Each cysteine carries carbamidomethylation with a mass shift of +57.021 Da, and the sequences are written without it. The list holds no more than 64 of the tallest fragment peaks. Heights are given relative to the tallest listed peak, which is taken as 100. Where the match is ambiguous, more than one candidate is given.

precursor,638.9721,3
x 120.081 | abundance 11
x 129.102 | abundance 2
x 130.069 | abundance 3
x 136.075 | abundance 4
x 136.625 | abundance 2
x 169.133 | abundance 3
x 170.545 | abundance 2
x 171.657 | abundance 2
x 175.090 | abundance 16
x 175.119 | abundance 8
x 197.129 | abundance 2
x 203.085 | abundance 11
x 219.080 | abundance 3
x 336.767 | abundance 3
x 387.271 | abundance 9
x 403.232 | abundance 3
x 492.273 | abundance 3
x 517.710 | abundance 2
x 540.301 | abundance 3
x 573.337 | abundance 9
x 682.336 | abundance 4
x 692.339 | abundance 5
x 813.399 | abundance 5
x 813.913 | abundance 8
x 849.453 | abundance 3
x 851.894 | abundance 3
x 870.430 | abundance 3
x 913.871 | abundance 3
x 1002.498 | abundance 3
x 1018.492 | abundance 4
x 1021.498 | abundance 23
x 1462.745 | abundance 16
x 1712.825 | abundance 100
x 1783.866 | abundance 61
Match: MASYVARN[+0.9840]GDEFADIVR (near certain, 98%)
Modified residues: deamidation on N8 | Elemental formula: C82H127N23O28S | Calculated monoisotopic mass: 1913.8942 Da | Explained intensity: 82% | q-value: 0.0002 | Observed mass: 1913.894 Da | Order taken from the database: A6-N8, G9-D10, E11-F12, A13-D14, I15-V16
What each peak is: 120.081 = Imm-F; 136.075 = Imm-Y; 175.090 = a2; 175.119 = y1; 203.085 = b2; 387.271 = y3; 573.337 = y5; 682.336 = y12 2+; 813.399 = y14 2+; 849.453 = y7; 1021.498 = y9; 1462.745 = y13; 1712.825 = y15; 1783.866 = y16

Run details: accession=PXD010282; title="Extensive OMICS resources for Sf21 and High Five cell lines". Organisms in this study: Spodoptera frugiperda and Trichoplusia ni. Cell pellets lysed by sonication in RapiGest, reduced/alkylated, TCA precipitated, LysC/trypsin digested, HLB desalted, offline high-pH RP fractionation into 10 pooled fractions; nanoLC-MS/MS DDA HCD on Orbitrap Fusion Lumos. Sample details: strain: High Five; material: cells; extract: tryptic peptides, high pH reversed-phase prefractionated; method: MaxQuant Andromeda peak list, HCD FTMS. Proteins were digested with trypsin. Peaks come from MaxQuant's processed lists, in which most multiply charged fragments are given as 1+.